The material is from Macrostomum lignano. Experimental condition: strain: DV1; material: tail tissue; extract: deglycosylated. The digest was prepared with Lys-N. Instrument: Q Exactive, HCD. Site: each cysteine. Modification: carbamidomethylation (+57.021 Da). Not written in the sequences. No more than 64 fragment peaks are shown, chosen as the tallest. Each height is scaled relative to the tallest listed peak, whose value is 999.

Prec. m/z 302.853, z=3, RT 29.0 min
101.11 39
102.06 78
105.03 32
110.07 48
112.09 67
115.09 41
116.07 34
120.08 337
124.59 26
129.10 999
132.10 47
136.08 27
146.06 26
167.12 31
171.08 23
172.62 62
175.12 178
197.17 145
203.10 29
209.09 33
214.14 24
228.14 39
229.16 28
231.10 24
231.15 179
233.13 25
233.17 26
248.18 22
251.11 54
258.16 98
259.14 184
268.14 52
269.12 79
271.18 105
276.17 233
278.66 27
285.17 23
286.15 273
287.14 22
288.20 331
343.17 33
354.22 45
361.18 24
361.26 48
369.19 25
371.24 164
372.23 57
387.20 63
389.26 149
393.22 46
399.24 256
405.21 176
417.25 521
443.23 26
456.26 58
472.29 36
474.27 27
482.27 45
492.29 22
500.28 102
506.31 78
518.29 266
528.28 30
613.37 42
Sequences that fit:
1. KFLTERI 98%
Mods: none
Formula: C42H71N11O11
Bonds covered: 5 of 6
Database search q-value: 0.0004
Explained peaks:
  132.10 y1+
  288.20 y2+
  417.25 y3+
  518.29 y4+
  276.17 b2+
  389.26 b3+
  271.18 y2-NH3+
  399.24 y3-H2O+
  500.28 y4-H2O+
  613.37 y5-H2O+
  258.16 b2-H2O+
  259.14 b2-NH3+
  371.24 b3-H2O+
  372.23 b3-NH3+
  472.29 b4-H2O+
  101.11 a1+
  248.18 a2+
  361.26 a3+
  203.10 TE-CO internal
  231.10 TE internal
  268.14 ER-H2O internal
  286.15 ER internal
  369.19 TER-H2O internal
  387.20 TER internal
  102.06 imm E
  112.09 imm R-NH3
  120.08 imm F